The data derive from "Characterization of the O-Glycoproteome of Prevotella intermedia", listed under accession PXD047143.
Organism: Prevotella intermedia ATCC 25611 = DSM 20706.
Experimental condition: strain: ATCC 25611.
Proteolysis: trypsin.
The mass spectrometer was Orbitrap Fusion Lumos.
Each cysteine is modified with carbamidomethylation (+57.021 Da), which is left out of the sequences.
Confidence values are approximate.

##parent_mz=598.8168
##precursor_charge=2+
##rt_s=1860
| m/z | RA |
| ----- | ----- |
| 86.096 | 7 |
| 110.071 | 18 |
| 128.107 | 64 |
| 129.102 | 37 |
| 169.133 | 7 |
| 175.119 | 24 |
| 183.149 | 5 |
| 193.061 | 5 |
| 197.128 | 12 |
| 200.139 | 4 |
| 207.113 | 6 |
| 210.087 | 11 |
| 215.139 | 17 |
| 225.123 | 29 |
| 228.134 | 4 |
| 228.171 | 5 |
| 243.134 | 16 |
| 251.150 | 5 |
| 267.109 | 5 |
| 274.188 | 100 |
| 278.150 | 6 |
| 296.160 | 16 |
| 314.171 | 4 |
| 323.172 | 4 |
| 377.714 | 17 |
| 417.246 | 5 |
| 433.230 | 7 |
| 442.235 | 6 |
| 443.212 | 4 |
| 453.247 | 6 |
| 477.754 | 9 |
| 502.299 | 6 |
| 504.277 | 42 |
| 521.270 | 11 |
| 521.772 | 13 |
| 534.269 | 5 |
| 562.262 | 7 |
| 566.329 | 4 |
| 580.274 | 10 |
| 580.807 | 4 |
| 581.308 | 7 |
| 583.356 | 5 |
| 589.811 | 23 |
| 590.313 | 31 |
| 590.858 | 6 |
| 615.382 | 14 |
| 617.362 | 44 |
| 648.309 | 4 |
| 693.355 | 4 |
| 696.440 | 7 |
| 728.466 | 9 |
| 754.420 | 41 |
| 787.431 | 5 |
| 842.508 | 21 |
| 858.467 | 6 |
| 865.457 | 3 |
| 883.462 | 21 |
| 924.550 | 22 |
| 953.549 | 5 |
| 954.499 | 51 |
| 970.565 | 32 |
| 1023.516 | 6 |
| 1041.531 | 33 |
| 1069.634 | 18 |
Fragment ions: 86.096 is immonium L/I, 110.071 is immonium H, 128.107 is a1+, 175.119 is y1+, 215.139 is a2+, 225.123 is b2-H2O+, 243.134 is b2+, 251.150 is int HL, 267.109 is int EH, 296.160 is b3-H2O+, 314.171 is b3+, 377.714 is y6++, 417.246 is y3+, 433.230 is y7-H2O++, 442.235 is y7++, 443.212 is b4+, 477.754 is y8++, 504.277 is y4+, 521.270 is y9++, 521.772 is y9++ isotope, 562.262 is b5-H2O+, 580.274 is b5+, 589.811 is p-H2O++, 590.313 is p-H2O++ isotope, 617.362 is y5+, 693.355 is b6+, 754.420 is y6+, 865.457 is y7-H2O+, 883.462 is y7+, 954.499 is y8+, 1023.516 is y9-H2O+, 1041.531 is y9+
Top candidate: (ac)-ISAEHLSIER - 75%
Neutral mass: 1195.619 Da